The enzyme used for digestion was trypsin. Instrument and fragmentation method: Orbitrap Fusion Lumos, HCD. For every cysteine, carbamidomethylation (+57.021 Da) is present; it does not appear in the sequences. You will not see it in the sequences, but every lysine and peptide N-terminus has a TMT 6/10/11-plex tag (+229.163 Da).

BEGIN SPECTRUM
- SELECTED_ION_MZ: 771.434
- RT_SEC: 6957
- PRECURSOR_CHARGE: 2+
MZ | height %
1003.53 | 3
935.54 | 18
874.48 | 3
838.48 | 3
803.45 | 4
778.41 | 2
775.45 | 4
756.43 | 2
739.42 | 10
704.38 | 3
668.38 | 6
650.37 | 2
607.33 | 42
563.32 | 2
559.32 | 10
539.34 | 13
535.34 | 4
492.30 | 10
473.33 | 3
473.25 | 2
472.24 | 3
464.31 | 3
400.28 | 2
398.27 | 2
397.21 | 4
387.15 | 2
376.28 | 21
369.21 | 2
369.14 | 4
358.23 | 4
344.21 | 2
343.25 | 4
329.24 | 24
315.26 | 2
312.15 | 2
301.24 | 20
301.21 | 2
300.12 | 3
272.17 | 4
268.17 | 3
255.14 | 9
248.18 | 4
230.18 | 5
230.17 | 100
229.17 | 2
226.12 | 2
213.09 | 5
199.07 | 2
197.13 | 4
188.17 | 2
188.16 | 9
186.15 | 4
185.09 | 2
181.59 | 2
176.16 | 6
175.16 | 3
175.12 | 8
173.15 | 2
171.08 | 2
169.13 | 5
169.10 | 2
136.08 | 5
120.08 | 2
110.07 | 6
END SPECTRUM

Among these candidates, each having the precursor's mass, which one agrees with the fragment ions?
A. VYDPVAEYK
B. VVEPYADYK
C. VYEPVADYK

Select A (VYDPVAEYK). b and y ions that find a matching peak: 13 for A, 5 for B and 6 for C.

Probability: 0.99
Peak annotations: immonium Y 136.08, int(PV-CO) 169.13, int(DP-CO) 185.09, int(PV) 197.13, int(DP) 213.09, whole tag 230.17, int(PVA) 268.17, a1 301.24, int(DPV) 312.15, b1 329.24, y1 376.28, int(PVAE) 397.21, a2 464.31, b2 492.30, y2 539.34, b3 607.33, y3-H2O 650.37, y3 668.38, b4 704.38, y4 739.42, a5 775.45, b5 803.45, y5 838.48, b6 874.48, y6 935.54, b7 1003.53